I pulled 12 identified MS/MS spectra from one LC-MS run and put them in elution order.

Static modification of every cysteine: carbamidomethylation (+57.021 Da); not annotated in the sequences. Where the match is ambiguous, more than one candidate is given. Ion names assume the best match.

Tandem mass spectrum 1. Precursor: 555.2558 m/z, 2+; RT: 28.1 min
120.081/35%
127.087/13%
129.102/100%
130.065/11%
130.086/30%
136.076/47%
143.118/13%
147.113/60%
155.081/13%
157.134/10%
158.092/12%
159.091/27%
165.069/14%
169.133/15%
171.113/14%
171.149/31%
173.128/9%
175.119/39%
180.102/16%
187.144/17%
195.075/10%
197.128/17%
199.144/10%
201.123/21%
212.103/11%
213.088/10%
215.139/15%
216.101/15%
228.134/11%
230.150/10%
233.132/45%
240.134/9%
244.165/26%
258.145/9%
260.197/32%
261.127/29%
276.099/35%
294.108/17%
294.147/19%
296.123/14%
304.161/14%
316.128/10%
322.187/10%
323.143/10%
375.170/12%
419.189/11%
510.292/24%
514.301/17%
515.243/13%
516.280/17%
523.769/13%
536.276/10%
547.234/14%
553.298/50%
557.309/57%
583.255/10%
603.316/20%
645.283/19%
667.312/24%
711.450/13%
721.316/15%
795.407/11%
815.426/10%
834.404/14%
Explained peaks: 147.113 (y1 +K), 260.197 (y2 +L), 721.316 (y6), 834.404 (y7 +L), 276.099 (b2 +M[Oxidation]Q), 129.102 (y1-H2O), 130.086 (y1-NH3), 212.103 (b2-CH4SO)
Leading candidate: M[Oxidation]QLACDDLK
Probability: 0.90
Other candidates: none found
Backbone bonds with an ion: 4 of 8
Taxon: Homo sapiens
Order taken from the database: M1-Q2, A4-D7

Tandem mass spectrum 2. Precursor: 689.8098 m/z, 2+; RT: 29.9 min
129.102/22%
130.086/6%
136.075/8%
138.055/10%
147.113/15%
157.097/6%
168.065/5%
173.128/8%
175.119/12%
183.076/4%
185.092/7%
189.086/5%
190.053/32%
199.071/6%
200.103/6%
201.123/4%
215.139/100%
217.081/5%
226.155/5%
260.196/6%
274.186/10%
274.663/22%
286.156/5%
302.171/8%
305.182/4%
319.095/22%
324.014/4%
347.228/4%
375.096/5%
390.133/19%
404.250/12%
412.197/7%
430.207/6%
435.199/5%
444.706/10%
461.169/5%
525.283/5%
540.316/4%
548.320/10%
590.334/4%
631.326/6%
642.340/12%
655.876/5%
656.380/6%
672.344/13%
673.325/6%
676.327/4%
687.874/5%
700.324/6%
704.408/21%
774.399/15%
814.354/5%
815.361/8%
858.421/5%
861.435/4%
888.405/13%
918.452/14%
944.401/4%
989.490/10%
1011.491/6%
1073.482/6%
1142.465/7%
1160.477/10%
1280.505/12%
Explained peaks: 147.113 (y1 +K), 305.182 (y3 +TG), 774.399 (y8), 861.435 (y9 +S), 918.452 (y10 +G), 989.490 (y11 +A), 190.053 (b1 +[Acetyl]-M[Oxidation]), 319.095 (b2 +E), 390.133 (b3 +A), 461.169 (b4 +A), 129.102 (y1-H2O), 130.086 (y1-NH3), 200.103 (AAG internal)
Leading candidate: [Acetyl]-M[Oxidation]EAAGSPAATETGK
Probability: 0.99
Other candidates: none found
Backbone bonds with an ion: 8 of 13
Taxon: Homo sapiens
Order taken from the database: P7-E11, T12-G13

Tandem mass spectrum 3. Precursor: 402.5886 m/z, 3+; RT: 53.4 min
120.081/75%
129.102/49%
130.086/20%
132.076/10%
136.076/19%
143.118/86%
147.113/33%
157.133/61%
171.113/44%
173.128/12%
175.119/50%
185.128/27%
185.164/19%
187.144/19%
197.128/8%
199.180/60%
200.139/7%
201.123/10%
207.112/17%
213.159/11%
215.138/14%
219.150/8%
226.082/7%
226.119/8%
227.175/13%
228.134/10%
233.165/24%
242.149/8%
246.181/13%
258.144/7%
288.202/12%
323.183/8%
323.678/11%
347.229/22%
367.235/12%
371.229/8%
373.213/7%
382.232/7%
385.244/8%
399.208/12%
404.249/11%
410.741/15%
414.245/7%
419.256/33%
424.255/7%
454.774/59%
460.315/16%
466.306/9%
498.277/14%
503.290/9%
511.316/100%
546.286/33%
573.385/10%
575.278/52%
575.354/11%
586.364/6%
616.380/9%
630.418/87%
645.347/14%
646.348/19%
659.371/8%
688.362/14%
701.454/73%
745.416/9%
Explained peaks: 175.119 (y1 +R), 414.245 (y4 +PAA), 419.256 (y8(2+)), 454.774 (y9(2+) +A), 511.316 (y10(2+) +L), 185.128 (b2 +AL), 382.232 (y7-NH3(2+)), 410.741 (y8-NH3(2+)), 157.133 (a2), 226.119 (AGP internal), 242.149 (LAG internal)
Leading candidate: ALLAGPLRPAAR
Probability: 0.90
Other candidates: none found
Backbone bonds with an ion: 5 of 11
Taxon: Homo sapiens
Order taken from the database: A1-L2, G5-R8, P9-A11

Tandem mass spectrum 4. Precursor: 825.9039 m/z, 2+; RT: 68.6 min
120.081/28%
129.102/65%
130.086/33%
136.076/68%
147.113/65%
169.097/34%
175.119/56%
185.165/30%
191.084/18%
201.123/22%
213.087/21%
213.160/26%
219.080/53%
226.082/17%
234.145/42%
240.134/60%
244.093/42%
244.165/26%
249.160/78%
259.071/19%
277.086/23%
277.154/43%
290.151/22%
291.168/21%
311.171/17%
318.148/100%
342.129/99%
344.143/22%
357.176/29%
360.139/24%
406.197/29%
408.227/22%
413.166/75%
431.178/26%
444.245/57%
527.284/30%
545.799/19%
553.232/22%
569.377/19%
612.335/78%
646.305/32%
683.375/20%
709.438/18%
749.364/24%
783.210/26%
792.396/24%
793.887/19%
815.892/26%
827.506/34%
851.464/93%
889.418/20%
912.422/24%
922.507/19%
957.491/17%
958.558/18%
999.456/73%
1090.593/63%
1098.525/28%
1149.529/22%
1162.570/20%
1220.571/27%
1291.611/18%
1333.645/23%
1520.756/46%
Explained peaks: 175.119 (y1 +R), 1149.529 (y10), 1220.571 (y11 +A), 1333.645 (y12 +L), 219.080 (b2 +M[Oxidation]A), 318.148 (b3 +V), 191.084 (a2)
Leading candidate: M[Oxidation]AVLANGVM[Oxidation]NSLQDR
Probability: 0.90
Other candidates: none found
Backbone bonds with an ion: 5 of 14
Taxon: Homo sapiens
Order taken from the database: M1-A2, N6-D14

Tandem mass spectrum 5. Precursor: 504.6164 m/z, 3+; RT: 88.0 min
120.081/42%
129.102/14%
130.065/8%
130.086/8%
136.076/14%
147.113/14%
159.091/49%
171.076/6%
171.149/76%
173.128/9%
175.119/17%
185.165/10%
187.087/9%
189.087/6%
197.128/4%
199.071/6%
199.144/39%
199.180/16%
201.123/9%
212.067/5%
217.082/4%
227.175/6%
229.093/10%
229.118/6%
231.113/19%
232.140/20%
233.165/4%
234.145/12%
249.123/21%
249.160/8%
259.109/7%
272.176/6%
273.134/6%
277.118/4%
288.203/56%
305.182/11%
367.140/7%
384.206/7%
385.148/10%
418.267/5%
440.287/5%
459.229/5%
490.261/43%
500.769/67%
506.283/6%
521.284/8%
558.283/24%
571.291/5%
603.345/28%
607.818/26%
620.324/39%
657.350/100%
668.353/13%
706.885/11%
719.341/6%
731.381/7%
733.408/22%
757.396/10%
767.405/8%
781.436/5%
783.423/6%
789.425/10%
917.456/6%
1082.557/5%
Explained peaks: 175.119 (y1 +R), 232.140 (y2 +G), 757.396 (y6), 500.769 (y8(2+) +SR), 558.283 (y9(2+) +D), 607.818 (y10(2+) +V), 657.350 (y11(2+) +V), 706.885 (y12(2+) +V), 199.144 (b2 +VV), 171.149 (a2), 159.091 (Imm-W)
Leading candidate: VVVVDSRPWLEGR
Probability: 0.99
Other candidates: none found
Backbone bonds with an ion: 8 of 12
Taxon: Homo sapiens
Order taken from the database: S6-R7, P8-E11

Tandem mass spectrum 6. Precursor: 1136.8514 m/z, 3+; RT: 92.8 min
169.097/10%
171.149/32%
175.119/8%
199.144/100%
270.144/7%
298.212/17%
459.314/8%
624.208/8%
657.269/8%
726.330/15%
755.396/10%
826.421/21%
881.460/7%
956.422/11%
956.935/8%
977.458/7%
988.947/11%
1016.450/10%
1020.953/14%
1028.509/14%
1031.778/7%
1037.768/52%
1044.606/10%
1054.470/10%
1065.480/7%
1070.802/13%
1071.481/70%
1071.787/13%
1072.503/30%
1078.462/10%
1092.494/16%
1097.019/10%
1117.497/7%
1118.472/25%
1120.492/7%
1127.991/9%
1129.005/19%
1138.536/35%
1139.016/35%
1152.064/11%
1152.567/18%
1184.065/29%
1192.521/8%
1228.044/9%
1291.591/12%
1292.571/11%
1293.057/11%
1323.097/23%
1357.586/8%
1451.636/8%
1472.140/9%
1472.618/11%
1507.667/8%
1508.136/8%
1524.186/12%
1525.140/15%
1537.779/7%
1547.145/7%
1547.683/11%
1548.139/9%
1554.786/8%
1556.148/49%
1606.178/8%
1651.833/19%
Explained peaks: 459.314 (y3 +RRK), 1451.636 (y12), 726.330 (y12(2+)), 956.422 (y16(2+)), 1020.953 (y17(2+) +E), 1078.462 (y18(2+) +D), 1127.991 (y19(2+) +V), 1192.521 (y20(2+) +E), 1228.044 (y21(2+) +A), 1292.571 (y22(2+) +E), 1472.140 (y25(2+) +TEE), 1507.667 (y26(2+) +A), 1556.148 (y27(2+) +P), 1070.802 (y28(3+) +V), 199.144 (b2 +VV), 298.212 (b3 +V), 988.947 (y17-CH4SO(2+)), 1547.145 (y27-H2O(2+)), 1547.683 (y27-NH3(2+)), 171.149 (a2), 270.144 (PAT internal), 657.269 (PATEEE internal)
Leading candidate: VVVPATEEEAEVDEFPTDGEM[Oxidation]SAQEEDRRK
Probability: 0.90
Other candidates: none found
Backbone bonds with an ion: 13 of 29
Taxon: Homo sapiens
Order taken from the database: T6-E8, F15-D18, G19-D27, R28-K30

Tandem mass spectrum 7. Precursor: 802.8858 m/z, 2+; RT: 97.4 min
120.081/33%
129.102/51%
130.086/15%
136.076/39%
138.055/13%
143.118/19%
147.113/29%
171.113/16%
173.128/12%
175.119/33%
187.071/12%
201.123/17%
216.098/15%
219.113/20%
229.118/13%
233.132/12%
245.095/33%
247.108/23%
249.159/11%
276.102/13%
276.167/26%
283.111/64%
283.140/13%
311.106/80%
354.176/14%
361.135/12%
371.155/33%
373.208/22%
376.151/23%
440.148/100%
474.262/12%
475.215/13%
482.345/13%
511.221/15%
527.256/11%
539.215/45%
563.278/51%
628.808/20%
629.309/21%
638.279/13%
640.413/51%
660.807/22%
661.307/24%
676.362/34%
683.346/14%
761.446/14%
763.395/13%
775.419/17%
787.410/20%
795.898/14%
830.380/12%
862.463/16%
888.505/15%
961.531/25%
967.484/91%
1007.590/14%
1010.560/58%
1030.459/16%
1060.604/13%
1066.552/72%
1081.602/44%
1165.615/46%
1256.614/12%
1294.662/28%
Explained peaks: 175.119 (y1 +R), 276.167 (y2 +T), 563.278 (y5 +GTE), 676.362 (y6 +I), 967.484 (y8 +YQ), 1066.552 (y9 +V), 1165.615 (y10 +V), 1294.662 (y11 +E), 311.106 (b2 +M[Oxidation]Y), 440.148 (b3 +E), 539.215 (b4 +V), 638.279 (b5 +V), 247.108 (b2-CH4SO), 376.151 (b3-CH4SO), 475.215 (b4-CH4SO), 283.111 (a2), 511.221 (a4), 143.118 (IG-CO internal), 171.113 (IG internal), 201.123 (EV-CO internal), 229.118 (EV internal), 136.076 (Imm-Y)
Leading candidate: M[Oxidation]YEVVYQIGTETR
Probability: 0.99
Other candidates: none found
Backbone bonds with an ion: 8 of 12
Taxon: Homo sapiens
Order taken from the database: M1-Y2, Y6-Q7, G9-E11

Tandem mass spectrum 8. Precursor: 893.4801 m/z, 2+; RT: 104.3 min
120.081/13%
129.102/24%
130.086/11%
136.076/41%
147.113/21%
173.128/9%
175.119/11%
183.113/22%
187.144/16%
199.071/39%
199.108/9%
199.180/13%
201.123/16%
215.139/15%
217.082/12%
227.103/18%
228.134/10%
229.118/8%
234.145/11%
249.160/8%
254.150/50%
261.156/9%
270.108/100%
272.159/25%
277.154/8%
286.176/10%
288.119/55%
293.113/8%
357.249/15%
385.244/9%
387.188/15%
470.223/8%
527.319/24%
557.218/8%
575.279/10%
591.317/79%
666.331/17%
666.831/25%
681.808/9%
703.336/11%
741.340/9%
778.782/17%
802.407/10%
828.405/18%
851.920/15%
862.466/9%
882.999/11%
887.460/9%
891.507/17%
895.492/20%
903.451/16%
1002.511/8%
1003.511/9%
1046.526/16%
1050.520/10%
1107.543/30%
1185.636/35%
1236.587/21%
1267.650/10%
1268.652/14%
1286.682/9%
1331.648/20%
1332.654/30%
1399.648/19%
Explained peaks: 147.113 (y1 +K), 1185.636 (y10), 1286.682 (y11 +T), 272.159 (b3 +SAI), 387.188 (b4 +D), 129.102 (y1-H2O), 130.086 (y1-NH3), 254.150 (b3-H2O)
Leading candidate: SAIDLTPIVVEDKEEK
Probability: 0.90
Other candidates: none found
Backbone bonds with an ion: 5 of 15
Taxon: Homo sapiens
Order taken from the database: S1-I3, P7-E15

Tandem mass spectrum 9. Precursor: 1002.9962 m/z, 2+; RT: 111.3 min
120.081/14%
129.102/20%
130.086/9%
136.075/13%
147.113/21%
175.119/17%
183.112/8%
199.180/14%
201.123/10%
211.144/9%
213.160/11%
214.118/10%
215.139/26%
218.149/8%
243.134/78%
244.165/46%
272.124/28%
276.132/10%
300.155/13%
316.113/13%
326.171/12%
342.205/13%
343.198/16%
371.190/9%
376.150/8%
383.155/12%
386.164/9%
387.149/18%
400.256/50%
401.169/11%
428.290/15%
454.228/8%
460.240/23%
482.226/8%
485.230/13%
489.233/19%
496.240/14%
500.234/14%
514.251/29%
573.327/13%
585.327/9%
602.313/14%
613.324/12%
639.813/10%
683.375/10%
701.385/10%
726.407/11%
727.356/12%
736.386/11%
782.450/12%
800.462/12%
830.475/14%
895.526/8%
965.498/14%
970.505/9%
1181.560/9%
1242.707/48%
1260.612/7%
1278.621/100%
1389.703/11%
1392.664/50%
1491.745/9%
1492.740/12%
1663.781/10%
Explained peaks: 147.113 (y1 +K), 244.165 (y2 +P), 460.240 (y4 +SE), 573.327 (y5 +I), 736.386 (y6 +Y), 965.498 (y8 +TQ), 1181.560 (y10 +SE), 1278.621 (y11 +P), 639.813 (y11(2+)), 1392.664 (y12 +N), 1491.745 (y13 +V), 1663.781 (y15 +GD), 243.134 (b2 +IE), 342.205 (b3 +V), 514.251 (b5 +GD), 613.324 (b6 +V), 727.356 (b7 +N), 129.102 (y1-H2O), 130.086 (y1-NH3), 1260.612 (y11-H2O), 496.240 (b5-H2O), 215.139 (a2), 585.327 (a6), 183.112 (IS-H2O internal), 201.123 (IS internal), 214.118 (VN internal), 272.124 (VGD internal), 371.190 (VGDV internal), 386.164 (GDVN internal), 401.169 (EVGD internal), 136.075 (Imm-Y), 1492.740 (y13+i)
Leading candidate: IEVGDVNPSETQYISEPK
Probability: 0.99
Other candidates: none found
Backbone bonds with an ion: 12 of 17
Taxon: Homo sapiens
Order taken from the database: I1-E2, G4-D5, S9-E10, T11-Q12, S15-E16

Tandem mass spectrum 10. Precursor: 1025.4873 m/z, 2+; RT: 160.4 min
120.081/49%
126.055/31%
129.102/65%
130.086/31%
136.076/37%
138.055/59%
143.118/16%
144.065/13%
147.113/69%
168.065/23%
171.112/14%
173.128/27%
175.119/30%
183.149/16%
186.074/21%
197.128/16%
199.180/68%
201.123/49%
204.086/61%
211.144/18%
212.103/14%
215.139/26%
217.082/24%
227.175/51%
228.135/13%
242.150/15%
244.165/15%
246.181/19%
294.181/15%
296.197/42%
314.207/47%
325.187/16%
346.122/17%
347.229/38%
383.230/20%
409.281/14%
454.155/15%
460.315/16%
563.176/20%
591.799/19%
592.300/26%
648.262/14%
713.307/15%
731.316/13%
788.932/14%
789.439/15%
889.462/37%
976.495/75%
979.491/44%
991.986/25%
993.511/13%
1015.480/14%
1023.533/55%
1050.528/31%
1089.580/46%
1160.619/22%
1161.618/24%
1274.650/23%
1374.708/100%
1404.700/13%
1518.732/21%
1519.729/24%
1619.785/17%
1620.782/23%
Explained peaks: 147.113 (y1 +K), 979.491 (y8), 1050.528 (y9 +A), 1374.708 (y12 +PNI), 217.082 (b2 +SE), 346.122 (b3 +E), 563.176 (b5 +GC), 129.102 (y1-H2O), 130.086 (y1-NH3), 136.076 (Imm-Y)
Leading candidate: SEEGCIPNIAPDICIAYK
Probability: 0.90
Other candidates: none found
Backbone bonds with an ion: 7 of 17
Taxon: Homo sapiens
Order taken from the database: S1-E2, G4-C5, P7-I9, P11-Y17

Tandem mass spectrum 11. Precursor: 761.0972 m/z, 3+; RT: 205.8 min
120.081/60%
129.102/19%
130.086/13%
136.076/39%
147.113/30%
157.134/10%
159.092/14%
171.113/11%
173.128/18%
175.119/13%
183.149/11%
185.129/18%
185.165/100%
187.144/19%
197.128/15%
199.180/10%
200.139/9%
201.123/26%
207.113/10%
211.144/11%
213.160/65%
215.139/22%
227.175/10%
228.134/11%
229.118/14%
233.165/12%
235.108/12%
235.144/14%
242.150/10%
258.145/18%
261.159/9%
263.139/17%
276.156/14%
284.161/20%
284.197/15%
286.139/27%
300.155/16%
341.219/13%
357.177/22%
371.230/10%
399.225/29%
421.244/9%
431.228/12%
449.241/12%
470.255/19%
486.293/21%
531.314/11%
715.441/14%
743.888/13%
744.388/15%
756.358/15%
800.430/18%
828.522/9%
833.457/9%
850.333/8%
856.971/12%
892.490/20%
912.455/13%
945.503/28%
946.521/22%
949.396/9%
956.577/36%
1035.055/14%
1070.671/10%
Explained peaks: 147.113 (y1 +K), 276.156 (y2 +E), 486.293 (y4 +PI), 945.503 (y8), 743.888 (y13(2+)), 800.430 (y14(2+) +I), 856.971 (y15(2+) +I), 892.490 (y16(2+) +A), 1035.055 (y19(2+) +ADV), 213.160 (b2 +VL), 284.197 (b3 +A), 399.225 (b4 +D), 129.102 (y1-H2O), 130.086 (y1-NH3), 258.145 (y2-H2O), 371.230 (y3-H2O), 185.165 (a2), 157.134 (LA-CO internal), 171.113 (VA internal), 183.149 (PI-CO internal), 185.129 (LA internal), 199.180 (II-CO internal), 207.113 (FS-CO internal), 211.144 (PI internal), 227.175 (II internal), 233.165 (IF-CO internal), 235.108 (FS internal), 261.159 (IF internal), 286.139 (ADV internal), 300.155 (LAD internal), 357.177 (ADVA internal), 120.081 (Imm-F), 744.388 (y13(2+)+i)
Leading candidate: VLADVAIIFSGLHPTNFPIEK
Probability: 0.90
Other candidates: none found
Backbone bonds with an ion: 11 of 20
Taxon: Homo sapiens
Order taken from the database: V1-L2, F9-H13, P14-F17, P18-I19

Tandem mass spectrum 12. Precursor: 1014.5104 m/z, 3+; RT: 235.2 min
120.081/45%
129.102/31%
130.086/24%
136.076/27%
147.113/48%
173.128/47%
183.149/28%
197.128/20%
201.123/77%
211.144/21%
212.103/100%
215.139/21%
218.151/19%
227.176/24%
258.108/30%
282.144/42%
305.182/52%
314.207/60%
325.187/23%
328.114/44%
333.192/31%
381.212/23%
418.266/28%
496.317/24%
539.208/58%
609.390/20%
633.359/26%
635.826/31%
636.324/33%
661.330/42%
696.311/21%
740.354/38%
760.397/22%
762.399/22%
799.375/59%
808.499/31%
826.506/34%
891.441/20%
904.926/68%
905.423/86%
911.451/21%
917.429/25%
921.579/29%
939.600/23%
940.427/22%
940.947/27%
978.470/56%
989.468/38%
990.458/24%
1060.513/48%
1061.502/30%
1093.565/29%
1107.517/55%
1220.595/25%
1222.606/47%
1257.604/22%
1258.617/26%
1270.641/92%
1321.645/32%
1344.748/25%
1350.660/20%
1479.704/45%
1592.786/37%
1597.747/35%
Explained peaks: 147.113 (y1 +K), 218.151 (y2 +A), 305.182 (y3 +S), 418.266 (y4 +I), 633.359 (y6 +SQ), 762.399 (y7 +E), 891.441 (y8 +E), 978.470 (y9 +S), 1107.517 (y10 +E), 1220.595 (y11 +L), 1321.645 (y12 +T), 661.330 (y12(2+)), 696.311 (b6), 1093.565 (b9 +QRL), 1222.606 (b10 +E), 1350.660 (b11 +Q), 1479.704 (b12 +E), 740.354 (b12(2+)), 1592.786 (b13 +I), 911.451 (b15(2+) +QT), 129.102 (y1-H2O), 130.086 (y1-NH3), 201.123 (y2-NH3), 197.128 (a2)
Leading candidate: [Gln->pyro-Glu]-QLEDNIQRLEQEIQTLESEESQISAK
Probability: 0.90
Other candidates: none found
Backbone bonds with an ion: 17 of 25
Taxon: Homo sapiens
Order taken from the database: Q1-I6, Q7-L9, S21-Q22

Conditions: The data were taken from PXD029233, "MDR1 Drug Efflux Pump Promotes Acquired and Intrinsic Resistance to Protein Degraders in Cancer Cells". Species sampled: Homo sapiens. Protein cleavage by trypsin. Fragmentation = HCD.